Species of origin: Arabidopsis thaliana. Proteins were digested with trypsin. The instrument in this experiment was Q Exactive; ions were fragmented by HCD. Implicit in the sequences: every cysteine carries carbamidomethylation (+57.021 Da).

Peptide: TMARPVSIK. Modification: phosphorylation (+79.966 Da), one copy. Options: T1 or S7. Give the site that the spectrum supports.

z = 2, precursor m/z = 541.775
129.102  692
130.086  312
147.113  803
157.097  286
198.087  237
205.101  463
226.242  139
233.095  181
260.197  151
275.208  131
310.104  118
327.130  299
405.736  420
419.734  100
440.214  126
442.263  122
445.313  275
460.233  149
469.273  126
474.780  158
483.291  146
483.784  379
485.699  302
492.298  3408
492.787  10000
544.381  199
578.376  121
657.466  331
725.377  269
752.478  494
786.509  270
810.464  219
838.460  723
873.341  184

Ion evidence (b2 at 233.095 and b4 at 460.233) fits S7, not T1. S7 is the site: TMARPVS(+79.97)IK.

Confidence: 0.99
Peak annotations:
* 492.787 = p-H3PO4++
* 147.113 = y1
* 838.460 = b8-H3PO4
* 129.102 = y1-H2O
* 752.478 = y7-H3PO4
* 205.101 = a2
* 130.086 = y1-NH3
* 725.377 = b7-H3PO4
* 233.095 = b2
* 260.197 = y2
* 460.233 = b4
* 442.263 = y8-H3PO4++
* 419.734 = b8-H3PO4++